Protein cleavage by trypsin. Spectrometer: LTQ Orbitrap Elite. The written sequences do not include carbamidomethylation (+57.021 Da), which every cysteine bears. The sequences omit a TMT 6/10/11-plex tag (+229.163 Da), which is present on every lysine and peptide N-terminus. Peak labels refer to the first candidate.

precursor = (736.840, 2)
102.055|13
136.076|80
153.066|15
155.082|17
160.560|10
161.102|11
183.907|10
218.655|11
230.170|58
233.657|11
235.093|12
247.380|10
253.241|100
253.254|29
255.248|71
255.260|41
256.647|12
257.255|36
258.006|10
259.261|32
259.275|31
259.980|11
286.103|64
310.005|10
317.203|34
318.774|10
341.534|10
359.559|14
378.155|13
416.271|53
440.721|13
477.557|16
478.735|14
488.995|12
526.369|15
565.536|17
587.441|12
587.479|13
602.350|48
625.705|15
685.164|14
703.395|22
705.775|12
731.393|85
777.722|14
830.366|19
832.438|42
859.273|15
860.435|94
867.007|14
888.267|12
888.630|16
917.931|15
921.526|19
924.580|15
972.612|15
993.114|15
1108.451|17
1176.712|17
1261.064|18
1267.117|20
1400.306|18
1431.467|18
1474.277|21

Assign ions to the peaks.
235.093 is y2 +TD; 317.203 is b1 +S; 416.271 is b2 +V; 602.350 is b3 +W; 731.393 is b4 +E; 860.435 is b5 +E; 703.395 is a4; 832.438 is a5; 102.055 is imm(E); 136.076 is imm(Y); 230.170 is whole tag

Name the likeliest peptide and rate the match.
SVWEEYAGSTD
ID confidence: 0.98

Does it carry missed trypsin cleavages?
None present.